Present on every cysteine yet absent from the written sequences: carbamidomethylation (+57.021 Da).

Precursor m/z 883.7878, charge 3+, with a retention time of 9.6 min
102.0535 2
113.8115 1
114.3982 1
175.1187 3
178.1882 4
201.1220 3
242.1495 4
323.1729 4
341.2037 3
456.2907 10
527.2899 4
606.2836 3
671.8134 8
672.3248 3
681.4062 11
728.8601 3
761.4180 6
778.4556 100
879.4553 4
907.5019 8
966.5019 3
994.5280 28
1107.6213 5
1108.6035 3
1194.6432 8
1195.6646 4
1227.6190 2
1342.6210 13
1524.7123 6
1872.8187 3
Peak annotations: 175.1187 (y1 +R), 456.2907 (y4 +PLA), 681.4062 (y6 +PQ), 341.2037 (y6++), 778.4556 (y7 +P), 907.5019 (y8 +E), 994.5280 (y9 +S), 1107.6213 (y10 +L), 1194.6432 (y11 +S), 242.1495 (b2 +IQ), 527.2899 (b4 +ER), 879.4553 (b8), 966.5019 (b9 +S), 1227.6190 (b12 +SSS), 1342.6210 (b13 +D), 671.8134 (b13++), 761.4180 (y7-NH3), 1524.7123 (b15-H2O), 201.1220 (int LS), 323.1729 (int PPQ), 102.0535 (imm E)
Peptide call: IQERPPSASSSSDLSLSEPPQPLAR (prob. 99%)
Monoisotopic mass: 2648.3406 Da
Share of listed intensity explained: 90%
Neutral mass: 2648.342 Da

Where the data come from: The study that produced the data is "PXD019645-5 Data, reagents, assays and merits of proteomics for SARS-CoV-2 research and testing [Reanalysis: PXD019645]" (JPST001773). Enzyme: trypsin. Tandem mass spectra were obtained on Orbitrap Fusion Lumos.